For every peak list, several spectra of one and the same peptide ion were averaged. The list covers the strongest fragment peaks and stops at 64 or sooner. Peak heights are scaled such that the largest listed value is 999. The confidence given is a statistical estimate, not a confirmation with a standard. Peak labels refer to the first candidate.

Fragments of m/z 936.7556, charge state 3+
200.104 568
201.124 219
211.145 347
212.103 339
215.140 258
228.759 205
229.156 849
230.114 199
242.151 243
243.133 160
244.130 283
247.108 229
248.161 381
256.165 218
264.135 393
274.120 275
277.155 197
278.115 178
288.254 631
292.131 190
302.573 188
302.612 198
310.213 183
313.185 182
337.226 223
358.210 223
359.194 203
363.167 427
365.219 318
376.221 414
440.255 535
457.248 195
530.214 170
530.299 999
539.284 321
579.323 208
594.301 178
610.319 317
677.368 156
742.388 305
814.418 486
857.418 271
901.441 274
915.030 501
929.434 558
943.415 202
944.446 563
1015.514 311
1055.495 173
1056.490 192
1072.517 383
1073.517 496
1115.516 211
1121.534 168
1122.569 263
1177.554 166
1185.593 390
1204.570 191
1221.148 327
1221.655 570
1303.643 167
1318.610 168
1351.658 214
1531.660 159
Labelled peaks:
- y2, 248.161
- y3, 376.221
- y4, 539.284
- y5, 610.319
- y7, 814.418
- y8, 929.434
- y9, 1115.516
- b2, 292.131
- y3-18, 358.210
- y3-17, 359.194
- b2-18, 274.120
- a2, 264.135
- internal PIV, 310.213
- internal AYQ, 363.167
Putative peptide: QYPIVSIEDGL[Dioxidation]DESDWDGFAYQTK
Estimated probability: 90%
PTMs: dioxidation on L11
Elemental formula: C125H178N28O46
Intensity explained: 23%
Cleavages seen: 8 of 23
From protein: Enolase (eno, P0A6P9)
Position in protein: 283-306
Organism: Escherichia coli

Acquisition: Sample from Escherichia coli. Which fragmentation method? HCD.